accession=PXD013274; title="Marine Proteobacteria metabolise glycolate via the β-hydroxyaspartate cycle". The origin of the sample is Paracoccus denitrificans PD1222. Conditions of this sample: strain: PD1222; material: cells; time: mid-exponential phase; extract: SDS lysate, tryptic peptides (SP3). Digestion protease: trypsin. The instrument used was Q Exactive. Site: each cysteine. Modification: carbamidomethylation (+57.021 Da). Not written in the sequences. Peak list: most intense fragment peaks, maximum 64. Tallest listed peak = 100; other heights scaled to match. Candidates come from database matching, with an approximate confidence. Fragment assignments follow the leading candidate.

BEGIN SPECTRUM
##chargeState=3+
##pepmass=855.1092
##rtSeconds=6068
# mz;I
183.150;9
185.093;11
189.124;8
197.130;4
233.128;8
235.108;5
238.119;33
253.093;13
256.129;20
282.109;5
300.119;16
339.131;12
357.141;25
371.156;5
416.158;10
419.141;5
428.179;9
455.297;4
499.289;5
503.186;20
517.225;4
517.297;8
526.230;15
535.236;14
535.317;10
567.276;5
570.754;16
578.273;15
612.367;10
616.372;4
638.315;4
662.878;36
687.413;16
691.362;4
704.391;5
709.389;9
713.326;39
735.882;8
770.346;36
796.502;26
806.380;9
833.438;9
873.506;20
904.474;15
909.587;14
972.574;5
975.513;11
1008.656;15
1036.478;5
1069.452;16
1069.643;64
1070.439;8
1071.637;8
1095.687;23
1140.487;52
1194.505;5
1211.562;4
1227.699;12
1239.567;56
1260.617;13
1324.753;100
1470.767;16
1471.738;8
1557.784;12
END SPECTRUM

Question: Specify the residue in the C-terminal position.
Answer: That is lysine (K).

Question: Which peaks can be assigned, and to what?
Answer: 517.297 = y(5) | 616.372 = y(6) +V | 687.413 = y(7) +A | 873.506 = y(9) +SV | 972.574 = y(10) +V | 1069.643 = y(11) +P | 535.317 = y(11)²⁺ | 1227.699 = y(13) +SA | 1324.753 = y(14) +P | 662.878 = y(14)²⁺ | 253.093 = b(2) +DH | 416.158 = b(3) +Y | 503.186 = b(4) +S | 713.326 = b(6) +PL | 770.346 = b(7) +G | 1069.452 = b(10) +PSD | 535.236 = b(10)²⁺ | 1140.487 = b(11) +A | 570.754 = b(11)²⁺ | 1239.567 = b(12) +V | 499.289 = y(5)-H2O | 526.230 = b(10)-H2O²⁺ | 185.093 = int SP | 197.130 = int VP | 238.119 = int PSA-H2O | 256.129 = int PSA | 282.109 = int PSD-H2O | 300.119 = int PSD | 357.141 = int GPSD | 371.156 = int PSDA | 567.276 = int PLGPSD

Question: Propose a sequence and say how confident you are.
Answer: DHYSPLGPSDAVPSAPVSVAVALADK
Estimated probability: 99%
Another precursor seems to contribute: VLSDDGFQVFPYCTEDLSVCGR, charge 3, m/z 855.39; its peaks: 578.273 = y(5) | 691.362 = y(6) | 806.380 = y(7) | 1036.478 = y(9)